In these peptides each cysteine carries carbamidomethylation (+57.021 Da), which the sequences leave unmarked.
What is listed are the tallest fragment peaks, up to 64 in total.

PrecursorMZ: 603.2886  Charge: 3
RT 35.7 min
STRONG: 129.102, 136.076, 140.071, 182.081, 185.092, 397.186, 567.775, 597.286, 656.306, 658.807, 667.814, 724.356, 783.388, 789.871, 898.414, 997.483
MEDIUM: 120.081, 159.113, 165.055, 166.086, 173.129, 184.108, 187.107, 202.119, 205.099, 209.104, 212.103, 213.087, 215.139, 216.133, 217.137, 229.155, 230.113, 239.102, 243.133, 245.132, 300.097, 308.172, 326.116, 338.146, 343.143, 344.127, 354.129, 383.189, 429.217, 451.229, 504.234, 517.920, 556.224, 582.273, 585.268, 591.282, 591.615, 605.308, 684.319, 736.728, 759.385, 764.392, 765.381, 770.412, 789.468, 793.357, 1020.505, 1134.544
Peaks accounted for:
- 182.081: y1 +Y
- 239.102: y2 +G
- 354.129: y3 +D
- 556.224: y5 +TT
- 684.319: y6 +K
- 783.388: y7 +V
- 898.414: y8 +D
- 997.483: y9 +V
- 1134.544: y10 +H
- 567.775: y10^2
- 667.814: y12^2 +EA
- 724.356: y13^2 +I
- 789.871: y14^2 +M
- 230.113: b2 +QT
- 765.381: y7-H2O
- 383.189: y7-H2O^2
- 658.807: y12-H2O^2
- 212.103: b2-H2O
- 213.087: b2-NH3
- 343.143: b3-H2O
- 344.127: b3-NH3
- 585.268: b5-H2O
- 656.306: b6-H2O
- 397.186: b7-H2O^2
- 504.234: b9-H2O^2
- 202.119: a2
- 597.286: p-H2O^3
- 209.104: internal AH
- 215.139: internal IE-CO
- 217.137: internal MI-CO
- 243.133: internal IE
- 245.132: internal MI
- 308.172: internal AHV
- 338.146: internal EAH
- 451.229: internal IEAH
- 136.076: imm(Y)
Peptide candidates:
- QTMIEAHVDVKTTDGY (prob. 99%)
PTMs: none; Mass error: -1.0 ppm; Explained intensity: 66%; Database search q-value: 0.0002; Source protein: Small ribosomal subunit protein eS1 (RPS3A, P61247); Measured neutral mass: 1806.844 Da

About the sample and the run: Derived from Homo sapiens. The study asks whether arginines in the RG-rich regions of the human RNA-binding protein PRRC2B are methylated. HA-tagged PRRC2B was immunoprecipitated from transfected HEK 293T cells, digested with chymotrypsin and analysed by LC-MS/MS to map methylated arginines. Conditions of this sample: strain: HEK 293T; extract: chymotrypsin digest. The proteins were cleaved with chymotrypsin. Run on Q Exactive, fragmented with HCD.